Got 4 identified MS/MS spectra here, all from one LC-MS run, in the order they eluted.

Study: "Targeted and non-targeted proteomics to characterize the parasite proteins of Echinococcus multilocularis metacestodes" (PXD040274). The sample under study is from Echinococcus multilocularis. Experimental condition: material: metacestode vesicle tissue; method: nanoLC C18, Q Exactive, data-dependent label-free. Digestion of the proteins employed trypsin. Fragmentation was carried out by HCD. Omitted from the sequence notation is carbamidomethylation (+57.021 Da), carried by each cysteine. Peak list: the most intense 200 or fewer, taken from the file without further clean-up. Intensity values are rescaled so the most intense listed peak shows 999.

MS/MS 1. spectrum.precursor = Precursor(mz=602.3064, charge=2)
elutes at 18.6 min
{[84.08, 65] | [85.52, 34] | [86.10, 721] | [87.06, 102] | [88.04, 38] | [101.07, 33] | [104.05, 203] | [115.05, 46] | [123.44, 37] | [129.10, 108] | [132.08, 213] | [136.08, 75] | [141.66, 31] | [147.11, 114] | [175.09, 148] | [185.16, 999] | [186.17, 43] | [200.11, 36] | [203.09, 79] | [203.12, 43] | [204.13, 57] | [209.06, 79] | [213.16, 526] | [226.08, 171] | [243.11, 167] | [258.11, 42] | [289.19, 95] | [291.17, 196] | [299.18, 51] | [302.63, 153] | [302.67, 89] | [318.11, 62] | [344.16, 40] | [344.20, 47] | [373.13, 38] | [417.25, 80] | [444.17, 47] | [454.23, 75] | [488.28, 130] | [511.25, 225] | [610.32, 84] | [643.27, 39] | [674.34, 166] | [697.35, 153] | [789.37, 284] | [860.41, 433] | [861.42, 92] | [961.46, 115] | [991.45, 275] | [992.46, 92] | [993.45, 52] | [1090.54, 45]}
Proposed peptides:
  IVMADGEAQAAK	0.99
Assigned peaks: 84.08 = imm. K-NH3, 86.10 = imm. L/I, 88.04 = imm. D, 101.07 = imm. Q, 104.05 = imm. M, 129.10 = y1-H2O+, 147.11 = y1+, 175.09 = internal MA-CO, 185.16 = a2+, 186.17 = a2+ M+1, 203.09 = internal MA, 213.16 = b2+, 258.11 = internal GEA, 289.19 = y3+, 318.11 = internal MAD, 344.20 = b3+, 373.13 = internal ADGE, 417.25 = y4+, 488.28 = y5+, 674.34 = y7+, 789.37 = y8+, 860.41 = y9+, 861.42 = y9+ M+1, 991.45 = y10+, 992.46 = y10+ M+1
Apparently also in the isolation window: NQTYSVGYSGK, 2+, precursor 602.29. Ions: 204.13 = y2+, 243.11 = b2+, 291.17 = y3+, 344.16 = b3+, 454.23 = y4+, 511.25 = y5+, 610.32 = y6+, 697.35 = y7+

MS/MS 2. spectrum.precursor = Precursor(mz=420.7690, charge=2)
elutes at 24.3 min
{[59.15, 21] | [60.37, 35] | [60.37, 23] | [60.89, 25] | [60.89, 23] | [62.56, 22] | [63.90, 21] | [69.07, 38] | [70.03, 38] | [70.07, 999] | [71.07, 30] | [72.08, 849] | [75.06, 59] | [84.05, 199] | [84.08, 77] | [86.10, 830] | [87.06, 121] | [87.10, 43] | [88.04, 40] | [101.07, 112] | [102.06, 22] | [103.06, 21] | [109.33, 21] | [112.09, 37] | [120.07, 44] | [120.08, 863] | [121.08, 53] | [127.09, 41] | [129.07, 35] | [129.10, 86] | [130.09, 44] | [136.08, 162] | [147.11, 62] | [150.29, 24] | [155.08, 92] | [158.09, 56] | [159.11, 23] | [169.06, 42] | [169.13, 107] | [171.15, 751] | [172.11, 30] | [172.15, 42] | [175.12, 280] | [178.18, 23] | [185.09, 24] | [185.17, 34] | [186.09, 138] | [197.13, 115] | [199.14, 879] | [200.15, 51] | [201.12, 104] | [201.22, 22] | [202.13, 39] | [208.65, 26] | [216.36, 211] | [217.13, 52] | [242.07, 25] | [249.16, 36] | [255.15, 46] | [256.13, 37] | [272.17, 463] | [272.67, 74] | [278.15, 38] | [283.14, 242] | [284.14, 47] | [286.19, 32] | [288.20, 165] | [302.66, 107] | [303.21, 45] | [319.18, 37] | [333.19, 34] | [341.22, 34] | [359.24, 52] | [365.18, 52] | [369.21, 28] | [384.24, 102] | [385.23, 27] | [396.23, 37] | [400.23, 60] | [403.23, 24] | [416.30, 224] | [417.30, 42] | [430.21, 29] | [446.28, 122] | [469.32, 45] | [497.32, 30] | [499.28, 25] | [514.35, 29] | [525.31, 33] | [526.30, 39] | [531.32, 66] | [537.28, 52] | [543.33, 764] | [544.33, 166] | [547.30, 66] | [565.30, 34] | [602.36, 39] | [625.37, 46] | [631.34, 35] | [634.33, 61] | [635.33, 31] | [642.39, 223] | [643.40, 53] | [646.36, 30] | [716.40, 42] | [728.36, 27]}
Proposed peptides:
  VVVPSALR	0.99
Assigned peaks: 70.07 = imm. P, 71.07 = imm. P M+1, 72.08 = imm. V, 86.10 = imm. L/I, 87.10 = imm. L/I M+1, 112.09 = imm. R-NH3, 158.09 = y1-NH3+, 169.13 = internal VP-CO, 171.15 = a2+, 172.15 = a2+ M+1, 175.12 = y1+, 185.09 = internal PS, 197.13 = internal VP, 199.14 = b2+, 200.15 = b2+ M+1, 256.13 = internal PSA, 272.17 = y5++, 272.67 = y5++ M+1, 288.20 = y2+, 359.24 = y3+, 446.28 = y4+, 526.30 = y5-NH3+, 543.33 = y5+, 544.33 = y5+ M+1, 625.37 = y6-NH3+, 642.39 = y6+, 643.40 = y6+ M+1
Apparently also in the isolation window: FPGQLNADLRK, 3+, precursor 420.24. Ions: 147.11 = y1+, 303.21 = y2+, 416.30 = y3+, 430.21 = b4+, 531.32 = y4+, 602.36 = y5+, 716.40 = y6+

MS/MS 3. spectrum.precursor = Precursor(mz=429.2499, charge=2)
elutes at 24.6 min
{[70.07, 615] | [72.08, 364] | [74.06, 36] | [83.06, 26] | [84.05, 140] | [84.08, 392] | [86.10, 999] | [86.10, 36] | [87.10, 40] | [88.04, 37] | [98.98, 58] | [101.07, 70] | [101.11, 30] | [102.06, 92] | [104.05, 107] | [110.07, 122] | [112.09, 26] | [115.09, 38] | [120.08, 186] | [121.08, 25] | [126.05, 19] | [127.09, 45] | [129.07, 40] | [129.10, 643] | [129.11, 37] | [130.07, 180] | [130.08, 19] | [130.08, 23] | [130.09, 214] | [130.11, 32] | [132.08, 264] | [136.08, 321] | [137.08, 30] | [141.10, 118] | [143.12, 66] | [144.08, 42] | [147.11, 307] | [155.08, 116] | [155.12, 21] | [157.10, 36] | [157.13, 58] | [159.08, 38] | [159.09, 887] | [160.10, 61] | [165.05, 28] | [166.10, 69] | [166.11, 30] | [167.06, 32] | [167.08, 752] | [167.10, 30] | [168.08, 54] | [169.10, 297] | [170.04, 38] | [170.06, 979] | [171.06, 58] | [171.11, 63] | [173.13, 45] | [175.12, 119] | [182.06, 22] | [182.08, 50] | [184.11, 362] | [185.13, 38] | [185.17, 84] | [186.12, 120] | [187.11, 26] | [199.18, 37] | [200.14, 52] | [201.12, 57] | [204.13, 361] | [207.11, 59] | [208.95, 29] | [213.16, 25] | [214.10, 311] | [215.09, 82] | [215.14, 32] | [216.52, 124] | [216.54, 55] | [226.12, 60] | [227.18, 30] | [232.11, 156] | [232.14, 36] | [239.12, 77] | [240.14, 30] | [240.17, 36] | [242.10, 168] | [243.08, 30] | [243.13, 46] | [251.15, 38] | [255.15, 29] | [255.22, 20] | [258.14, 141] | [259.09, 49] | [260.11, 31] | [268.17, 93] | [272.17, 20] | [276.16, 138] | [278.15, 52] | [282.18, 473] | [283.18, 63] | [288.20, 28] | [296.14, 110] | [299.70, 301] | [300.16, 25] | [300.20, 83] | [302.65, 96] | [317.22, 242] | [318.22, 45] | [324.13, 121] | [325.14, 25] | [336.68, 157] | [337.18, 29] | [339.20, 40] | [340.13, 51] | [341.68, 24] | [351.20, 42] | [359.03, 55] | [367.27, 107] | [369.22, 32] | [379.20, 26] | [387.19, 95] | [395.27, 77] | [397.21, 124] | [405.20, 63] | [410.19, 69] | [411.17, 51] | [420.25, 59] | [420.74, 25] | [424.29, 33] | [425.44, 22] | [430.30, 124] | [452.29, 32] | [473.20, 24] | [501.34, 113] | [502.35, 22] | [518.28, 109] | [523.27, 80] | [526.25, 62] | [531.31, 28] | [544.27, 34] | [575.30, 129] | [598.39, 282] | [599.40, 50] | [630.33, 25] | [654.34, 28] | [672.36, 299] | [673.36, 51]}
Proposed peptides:
  QMPALIGK	0.99
Assigned peaks: 70.07 = imm. P, 84.05 = imm. Q-NH3, 84.08 = imm. K-NH3, 86.10 = imm. L/I, 87.10 = imm. L/I M+1, 101.07 = a1+, 101.11 = imm. K, 104.05 = imm. M, 129.10 = y1-H2O+, 130.09 = y1-NH3+, 147.11 = y1+, 186.12 = y2-H2O+, 187.11 = y2-NH3+, 204.13 = y2+, 232.11 = a2+, 242.10 = b2-H2O+, 243.08 = b2-NH3+, 260.11 = b2+, 282.18 = internal PAL, 283.18 = internal PAL M+1, 299.70 = y6++, 300.20 = y6++ M+1, 317.22 = y3+, 318.22 = y3+ M+1, 340.13 = b3-NH3+, 395.27 = internal PALI, 410.19 = b4-H2O+, 411.17 = b4-NH3+, 420.25 = parent-H2O++, 420.74 = parent-H2O++ M+1, 452.29 = internal PALIG, 501.34 = y5+, 502.35 = y5+ M+1, 523.27 = b5-H2O+, 598.39 = y6+, 599.40 = y6+ M+1

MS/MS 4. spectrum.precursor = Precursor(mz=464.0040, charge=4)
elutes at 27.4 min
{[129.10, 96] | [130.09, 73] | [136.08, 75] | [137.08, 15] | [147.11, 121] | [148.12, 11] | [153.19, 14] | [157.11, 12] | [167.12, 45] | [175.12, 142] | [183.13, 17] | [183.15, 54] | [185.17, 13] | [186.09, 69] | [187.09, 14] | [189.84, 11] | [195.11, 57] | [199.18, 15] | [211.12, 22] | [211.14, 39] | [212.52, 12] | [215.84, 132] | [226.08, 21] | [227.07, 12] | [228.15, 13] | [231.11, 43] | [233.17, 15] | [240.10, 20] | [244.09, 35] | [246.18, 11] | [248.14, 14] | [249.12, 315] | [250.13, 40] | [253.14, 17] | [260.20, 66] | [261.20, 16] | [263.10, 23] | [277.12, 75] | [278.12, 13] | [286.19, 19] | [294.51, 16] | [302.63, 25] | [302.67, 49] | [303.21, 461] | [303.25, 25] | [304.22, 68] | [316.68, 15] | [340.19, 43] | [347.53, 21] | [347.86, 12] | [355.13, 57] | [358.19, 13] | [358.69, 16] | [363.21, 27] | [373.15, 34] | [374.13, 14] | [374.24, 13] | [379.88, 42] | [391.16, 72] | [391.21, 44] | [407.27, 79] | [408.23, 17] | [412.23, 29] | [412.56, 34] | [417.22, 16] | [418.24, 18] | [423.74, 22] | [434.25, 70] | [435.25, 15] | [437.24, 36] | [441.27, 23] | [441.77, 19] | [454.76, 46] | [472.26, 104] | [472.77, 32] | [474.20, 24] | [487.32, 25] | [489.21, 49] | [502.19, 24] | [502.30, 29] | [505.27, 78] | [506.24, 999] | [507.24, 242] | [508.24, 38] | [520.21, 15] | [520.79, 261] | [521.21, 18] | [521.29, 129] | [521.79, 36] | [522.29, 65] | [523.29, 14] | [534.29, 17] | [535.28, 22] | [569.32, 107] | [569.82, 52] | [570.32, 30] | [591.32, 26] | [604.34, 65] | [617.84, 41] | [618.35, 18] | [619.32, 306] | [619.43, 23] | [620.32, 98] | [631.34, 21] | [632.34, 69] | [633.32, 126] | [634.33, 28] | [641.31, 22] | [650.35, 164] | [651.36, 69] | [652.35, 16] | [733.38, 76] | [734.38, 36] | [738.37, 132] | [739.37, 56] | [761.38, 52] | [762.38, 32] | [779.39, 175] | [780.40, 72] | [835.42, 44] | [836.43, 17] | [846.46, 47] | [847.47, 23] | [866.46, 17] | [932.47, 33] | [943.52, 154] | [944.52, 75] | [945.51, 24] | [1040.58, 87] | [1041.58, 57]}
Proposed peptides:
  RAYDIPPPPLEVSDKR	0.99
Assigned peaks: 136.08 = imm. Y, 137.08 = imm. Y M+1, 157.11 = y1-H2O+, 167.12 = internal PP-CO, 175.12 = y1+, 183.15 = internal IP-CO, 195.11 = internal PP, 211.12 = b2-NH3+, 211.14 = internal IP, 228.15 = b2+, 253.14 = y4++, 286.19 = y2-NH3+, 303.21 = y2+, 304.22 = y2+ M+1, 340.19 = internal PLE, 347.53 = y9+++, 347.86 = y9+++ M+1, 358.19 = y6-H2O++, 358.69 = b6++, 363.21 = a3+, 379.88 = y10+++, 391.21 = b3+, 412.23 = y11+++, 412.56 = y11+++ M+1, 418.24 = y3+, 423.74 = y7++, 437.24 = internal PPLE, 472.26 = y8++, 472.77 = y8++ M+1, 489.21 = b4-NH3+, 502.30 = internal PPPPL, 505.27 = y4+, 506.24 = b4+, 507.24 = b4+ M+1, 508.24 = b4+ M+2, 520.79 = y9++, 521.29 = y9++ M+1, 521.79 = y9++ M+2, 569.32 = y10++, 569.82 = y10++ M+1, 570.32 = y10++ M+2, 604.34 = y5+, 617.84 = y11++, 618.35 = y11++ M+1, 619.32 = b5+, 620.32 = b5+ M+1, 631.34 = internal PPPPLE, 641.31 = internal PLEVSD, 733.38 = y6+, 734.38 = y6+ M+1, 846.46 = y7+, 847.47 = y7+ M+1, 943.52 = y8+, 944.52 = y8+ M+1, 1040.58 = y9+, 1041.58 = y9+ M+1
Apparently also in the isolation window: FEQDFLK, 2+, precursor 463.73. Ions: 147.11 = y1+, 260.20 = y2+, 277.12 = b2+, 407.27 = y3+, 520.21 = b4+, 522.29 = y4+, 650.35 = y5+, 779.39 = y6+